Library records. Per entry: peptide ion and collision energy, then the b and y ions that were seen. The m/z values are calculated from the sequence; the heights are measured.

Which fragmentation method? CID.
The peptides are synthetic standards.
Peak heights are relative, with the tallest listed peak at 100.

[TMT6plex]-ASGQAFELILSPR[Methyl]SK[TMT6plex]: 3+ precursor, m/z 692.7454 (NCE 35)
(301.207,23%) <b1>
(317.216,1%) <y3²⁺>
(365.742,11%) <y4²⁺>
(376.276,19%) <y1>
(388.239,12%) <b2>
(409.258,9%) <y5²⁺>
(445.261,12%) <b3>
(463.308,48%) <y2>
(465.800,9%) <y6²⁺>
(522.342,5%) <y7²⁺>
(573.319,46%) <b4>
(578.884,56%) <y8²⁺>
(633.424,4%) <y3>
(643.406,11%) <y9²⁺>
(644.357,100%) <b5>
(716.940,8%) <y10²⁺>
(730.477,23%) <y4>
(752.458,22%) <y11²⁺>
(791.425,19%) <b6>
(807.464,10%) <b13²⁺>
(816.488,7%) <y12²⁺>
(817.509,46%) <y5>
(844.998,5%) <y13²⁺>
(850.980,4%) <b14²⁺>
(888.514,66%) <y14²⁺>
(920.468,73%) <b7>
(930.593,36%) <y6>
(1033.552,39%) <b8>
(1043.677,14%) <y7>
(1146.636,15%) <b9>
(1156.761,8%) <y8>
(1259.720,5%) <b10>
(1285.804,2%) <y9>
(1346.752,4%) <b11>
(1432.873,2%) <y10>

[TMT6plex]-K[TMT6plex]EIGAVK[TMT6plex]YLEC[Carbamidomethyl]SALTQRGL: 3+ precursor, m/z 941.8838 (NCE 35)
(345.224,4%) <y3>
(358.739,4%) <b2²⁺>
(415.281,2%) <b3²⁺>
(443.792,4%) <b4²⁺>
(473.283,5%) <y4>
(479.310,5%) <b5²⁺>
(528.845,5%) <b6²⁺>
(567.782,2%) <y10²⁺>
(574.331,12%) <y5>
(587.428,25%) <b1>
(624.324,2%) <y11²⁺>
(687.415,14%) <y6>
(705.856,4%) <y12²⁺>
(707.473,68%) <b7²⁺>
(716.471,25%) <b2>
(758.452,18%) <y7>
(789.005,38%) <b8²⁺>
(829.555,27%) <b3>
(845.484,57%) <y8>
(884.485,46%) <y13²⁺>
(886.576,18%) <b4>
(910.068,100%) <b10²⁺>
(934.019,4%) <y14²⁺>
(957.613,12%) <b5>
(969.538,7%) <y15²⁺>
(990.084,12%) <b11²⁺>
(998.048,18%) <y16²⁺>
(1005.515,45%) <y9>
(1033.600,9%) <b12²⁺>
(1054.590,38%) <y17²⁺>
(1056.682,16%) <b6>
(1069.118,52%) <b13²⁺>
(1119.112,14%) <y18²⁺>
(1125.660,39%) <b14²⁺>
(1134.557,27%) <y10>
(1176.184,12%) <b15²⁺>
(1240.214,12%) <b16²⁺>
(1247.641,25%) <y11>
(1318.264,4%) <b17²⁺>
(1410.705,20%) <y12>
(1413.940,2%) <b7>
(1767.963,4%) <y13>

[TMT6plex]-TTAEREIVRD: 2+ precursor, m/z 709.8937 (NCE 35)
(290.146,2%) <y2>
(331.218,4%) <b1>
(389.214,2%) <y3>
(394.727,5%) <b5²⁺>
(432.266,4%) <b2>
(459.248,2%) <b6²⁺>
(502.298,18%) <y4>
(503.303,18%) <b3>
(515.790,5%) <b7²⁺>
(544.788,4%) <y9²⁺>
(565.324,18%) <b8²⁺>
(631.341,100%) <y5>
(632.345,82%) <b4>
(787.442,11%) <y6>
(788.446,20%) <b5>
(917.489,13%) <b6>
(987.522,2%) <y8>
(1030.573,2%) <b7>
(1088.569,2%) <y9>
(1129.641,9%) <b8>

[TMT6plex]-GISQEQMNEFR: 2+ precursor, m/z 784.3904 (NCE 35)
(287.192,18%) <b1>
(322.187,60%) <y2>
(400.276,40%) <b2>
(451.230,4%) <y3>
(487.308,24%) <b3>
(541.240,4%) <y8²⁺>
(565.273,16%) <y4>
(584.756,17%) <y9²⁺>
(615.366,38%) <b4>
(641.298,2%) <y10²⁺>
(696.313,22%) <y5>
(744.409,88%) <b5>
(824.372,58%) <y6>
(872.468,50%) <b6>
(953.415,28%) <y7>
(1003.508,40%) <b7>
(1081.473,18%) <y8>
(1117.551,28%) <b8>
(1168.505,68%) <y9>
(1246.594,100%) <b9>
(1281.589,17%) <y10>
(1393.662,46%) <b10>

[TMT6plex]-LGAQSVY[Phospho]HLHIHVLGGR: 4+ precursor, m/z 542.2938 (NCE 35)
(175.119,6%) <y1>
(213.463,1%) <y6³⁺>
(232.140,2%) <y2>
(251.161,9%) <y5²⁺>
(289.162,12%) <y3>
(296.844,2%) <y8³⁺>
(319.690,23%) <y6²⁺>
(334.538,21%) <y9³⁺>
(343.254,10%) <b1>
(376.232,37%) <y7²⁺>
(380.225,5%) <y10³⁺>
(400.276,11%) <b2>
(402.246,49%) <y4>
(444.762,20%) <y8²⁺>
(461.234,28%) <y11³⁺>
(471.313,60%) <b3>
(472.573,15%) <b10³⁺>
(494.257,34%) <y12³⁺>
(501.314,66%) <y5>
(510.267,22%) <b11³⁺>
(523.268,83%) <y13³⁺>
(555.954,34%) <b12³⁺>
(565.954,4%) <y14³⁺>
(569.833,16%) <y10²⁺>
(583.284,18%) <b8²⁺>
(588.976,19%) <b13³⁺>
(589.633,9%) <y15³⁺>
(599.371,31%) <b4>
(608.640,4%) <y16³⁺>
(626.671,8%) <b14³⁺>
(638.373,20%) <y6>
(639.826,16%) <b9²⁺>
(645.678,6%) <b15³⁺>
(664.685,6%) <b16³⁺>
(686.403,26%) <b5>
(691.348,100%) <y11²⁺>
(708.355,22%) <b10²⁺>
(740.882,14%) <y12²⁺>
(751.457,10%) <y7>
(764.897,19%) <b11²⁺>
(784.398,48%) <y13²⁺>
(785.472,19%) <b6>
(833.427,7%) <b12²⁺>
(848.428,2%) <y14²⁺>
(882.961,2%) <b13²⁺>
(883.946,2%) <y15²⁺>
(888.516,7%) <y8>
(912.457,2%) <y16²⁺>
(1028.502,4%) <b7>

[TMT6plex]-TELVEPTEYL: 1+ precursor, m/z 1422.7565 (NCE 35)
(460.260,25%) <b2>
(573.345,36%) <b3>
(622.308,2%) <y5>
(672.413,43%) <b4>
(801.456,100%) <b5>
(898.508,3%) <b6>
(999.556,4%) <b7>
(1128.599,18%) <b8>
(1291.662,8%) <b9>

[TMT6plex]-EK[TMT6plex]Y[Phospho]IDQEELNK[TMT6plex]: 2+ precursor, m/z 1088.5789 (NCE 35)
(359.213,2%) <b1>
(376.276,10%) <y1>
(490.319,10%) <y2>
(603.403,18%) <y3>
(716.471,9%) <b2>
(730.847,3%) <y9²⁺>
(732.445,18%) <y4>
(787.381,3%) <b8²⁺>
(843.923,6%) <b9²⁺>
(861.488,8%) <y5>
(900.945,8%) <b10²⁺>
(909.476,18%) <y10²⁺>
(959.500,9%) <b3>
(989.547,77%) <y6>
(1072.584,7%) <b4>
(1104.573,8%) <y7>
(1187.611,100%) <b5>
(1217.657,7%) <y8>
(1315.670,6%) <b6>
(1444.713,14%) <b7>
(1460.687,4%) <y9>
(1573.755,10%) <b8>
(1686.839,8%) <b9>
(1800.882,8%) <b10>
(1817.945,4%) <y10>

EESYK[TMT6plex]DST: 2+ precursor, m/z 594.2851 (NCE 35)
(207.098,5%) <y2>
(259.092,11%) <b2>
(322.124,7%) <y3>
(346.124,7%) <b3>
(421.727,5%) <y5²⁺>
(433.727,9%) <b5²⁺>
(465.243,59%) <y6²⁺>
(491.240,27%) <b6²⁺>
(509.188,16%) <b4>
(529.764,14%) <y7²⁺>
(534.756,100%) <b7²⁺>
(679.382,57%) <y4>
(842.446,30%) <y5>
(866.446,23%) <b5>
(929.478,43%) <y6>
(981.473,16%) <b6>
(1068.505,2%) <b7>

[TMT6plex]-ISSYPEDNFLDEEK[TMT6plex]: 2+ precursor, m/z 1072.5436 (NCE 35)
(343.254,11%) <b1>
(376.276,16%) <y1>
(430.286,13%) <b2>
(505.318,14%) <y2>
(517.318,28%) <b3>
(634.361,65%) <y3>
(680.382,50%) <b4>
(732.856,4%) <y10²⁺>
(749.388,17%) <y4>
(777.434,1%) <b5>
(814.388,3%) <y11²⁺>
(862.472,13%) <y5>
(906.477,13%) <b6>
(1009.540,11%) <y6>
(1021.504,100%) <b7>
(1123.583,93%) <y7>
(1135.547,6%) <b8>
(1238.610,17%) <y8>
(1282.615,9%) <b9>
(1367.653,4%) <y9>
(1395.699,8%) <b10>
(1464.706,86%) <y10>
(1510.726,42%) <b11>
(1627.769,10%) <y11>
(1639.769,8%) <b12>
(1714.801,8%) <y12>
(1768.812,8%) <b13>
(1801.833,18%) <y13>

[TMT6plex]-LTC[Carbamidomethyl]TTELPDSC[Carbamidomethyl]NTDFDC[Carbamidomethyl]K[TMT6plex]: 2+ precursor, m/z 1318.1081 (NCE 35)
(444.302,3%) <b2>
(536.306,51%) <y2>
(604.333,4%) <b3>
(651.333,6%) <y3>
(705.380,7%) <b4>
(798.402,41%) <y4>
(806.428,13%) <b5>
(913.429,9%) <y5>
(935.471,87%) <b6>
(1014.476,5%) <y6>
(1048.555,100%) <b7>
(1128.519,6%) <y7>
(1145.607,1%) <b8>
(1260.634,60%) <b9>
(1288.550,7%) <y8>
(1347.666,3%) <b10>
(1375.582,68%) <y9>
(1490.609,5%) <y10>
(1507.697,2%) <b11>
(1587.662,98%) <y11>
(1621.740,2%) <b12>
(1700.746,22%) <y12>
(1722.788,2%) <b13>
(1829.788,5%) <y13>
(1837.815,19%) <b14>
(1930.836,5%) <y14>

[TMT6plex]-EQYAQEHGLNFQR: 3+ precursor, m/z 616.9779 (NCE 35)
(175.119,1%) <y1>
(303.178,4%) <y2>
(359.213,7%) <b1>
(436.230,47%) <y7²⁺>
(450.246,10%) <y3>
(487.271,18%) <b2>
(500.752,4%) <y8²⁺>
(558.270,66%) <b7²⁺>
(564.289,28%) <y4>
(586.780,30%) <b8²⁺>
(600.299,10%) <y10²⁺>
(643.322,20%) <b9²⁺>
(650.335,28%) <b3>
(677.373,21%) <y5>
(681.831,2%) <y11²⁺>
(700.344,15%) <b10²⁺>
(721.372,28%) <b4>
(734.394,100%) <y6>
(745.860,5%) <y12²⁺>
(773.878,17%) <b11²⁺>
(837.907,24%) <b12²⁺>
(849.430,23%) <b5>
(871.453,26%) <y7>
(978.473,50%) <b6>
(1000.496,11%) <y8>
(1128.554,2%) <y9>

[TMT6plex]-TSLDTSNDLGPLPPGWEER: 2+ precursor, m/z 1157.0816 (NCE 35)
(418.250,4%) <b2>
(433.204,1%) <y3>
(531.334,4%) <b3>
(619.283,2%) <y4>
(646.361,36%) <b4>
(676.305,7%) <y5>
(747.409,3%) <b5>
(773.358,6%) <y6>
(834.441,3%) <b6>
(870.410,100%) <y7>
(948.484,5%) <b7>
(983.495,1%) <y8>
(1063.510,54%) <b8>
(1080.547,8%) <y9>
(1137.569,15%) <y10>
(1176.595,11%) <b9>
(1233.616,11%) <b10>
(1250.653,54%) <y11>
(1330.669,5%) <b11>
(1365.680,4%) <y12>
(1443.753,45%) <b12>
(1479.723,4%) <y13>
(1540.806,1%) <b13>
(1566.755,5%) <y14>
(1667.802,31%) <y15>
(1694.880,1%) <b15>
(1782.829,5%) <y16>
(1895.913,2%) <y17>
(1982.945,3%) <y18>

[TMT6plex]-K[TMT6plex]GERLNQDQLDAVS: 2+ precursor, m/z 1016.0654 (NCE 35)
(587.428,3%) <b1>
(642.893,4%) <b7²⁺>
(700.407,40%) <b8²⁺>
(764.436,6%) <b9²⁺>
(773.492,3%) <b3>
(820.978,7%) <b10²⁺>
(878.491,100%) <b11²⁺>
(914.010,34%) <b12²⁺>
(929.593,2%) <b4>
(963.544,35%) <b13²⁺>
(1258.639,2%) <y11>
(1399.806,6%) <b8>
(1444.703,2%) <y13>